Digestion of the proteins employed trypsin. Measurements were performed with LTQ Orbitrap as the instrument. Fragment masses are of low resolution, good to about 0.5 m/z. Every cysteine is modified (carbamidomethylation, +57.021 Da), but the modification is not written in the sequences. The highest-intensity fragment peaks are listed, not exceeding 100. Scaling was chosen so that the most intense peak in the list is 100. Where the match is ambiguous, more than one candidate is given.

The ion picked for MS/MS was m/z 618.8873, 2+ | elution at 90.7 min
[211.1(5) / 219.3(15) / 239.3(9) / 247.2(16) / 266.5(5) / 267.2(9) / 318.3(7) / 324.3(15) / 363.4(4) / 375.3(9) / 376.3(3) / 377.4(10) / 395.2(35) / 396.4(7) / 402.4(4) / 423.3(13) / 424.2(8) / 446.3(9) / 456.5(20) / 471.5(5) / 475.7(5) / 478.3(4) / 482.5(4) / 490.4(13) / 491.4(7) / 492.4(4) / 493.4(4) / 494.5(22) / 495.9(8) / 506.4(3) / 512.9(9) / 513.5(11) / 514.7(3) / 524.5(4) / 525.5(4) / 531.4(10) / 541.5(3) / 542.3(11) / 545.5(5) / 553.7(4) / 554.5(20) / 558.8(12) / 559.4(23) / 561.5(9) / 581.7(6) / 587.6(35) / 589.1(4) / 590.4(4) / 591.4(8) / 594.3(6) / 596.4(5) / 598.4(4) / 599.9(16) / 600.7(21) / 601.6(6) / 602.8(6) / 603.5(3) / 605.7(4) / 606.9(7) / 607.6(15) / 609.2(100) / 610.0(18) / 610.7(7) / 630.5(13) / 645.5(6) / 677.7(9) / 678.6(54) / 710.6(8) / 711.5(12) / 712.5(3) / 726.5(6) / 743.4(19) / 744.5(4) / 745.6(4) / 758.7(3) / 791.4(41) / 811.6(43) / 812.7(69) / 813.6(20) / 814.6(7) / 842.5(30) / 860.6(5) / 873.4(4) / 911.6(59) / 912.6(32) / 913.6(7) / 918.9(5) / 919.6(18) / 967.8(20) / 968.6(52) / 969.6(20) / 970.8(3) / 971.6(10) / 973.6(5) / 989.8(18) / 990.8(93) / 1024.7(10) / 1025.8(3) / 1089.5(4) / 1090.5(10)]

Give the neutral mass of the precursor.
By the relation M = (m/z − 1.00728) × 2, M is 1235.760 Da.

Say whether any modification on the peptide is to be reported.
Modified: yes (a heavy SILAC label on K11).

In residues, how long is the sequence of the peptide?
Residues: 11.

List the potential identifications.
FVAQIAIVELK[Label:13C(6)], 0.99

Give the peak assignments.
ion	m/z
a(2)	219.3
b(2)	247.2
b(3)	318.3
y(3)-H2O	377.4
y(3)	395.2
b(4)	446.3
y(4)	494.5
b(5)-NH3	542.3
b(5)	559.4
y(5)-NH3	590.4
y(5)	607.6
b(6)	630.5
y(6)	678.6
b(7)-NH3	726.5
b(7)	743.4
b(7) 13C	744.5
y(7)	791.4
b(8)	842.5
y(8)	919.6
b(9)	971.6
y(9)-NH3	973.6
y(9)	990.8

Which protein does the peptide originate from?
Eukaryotic peptide chain release factor GTP-binding subunit (SUP35, P05453), residues 582 to 592.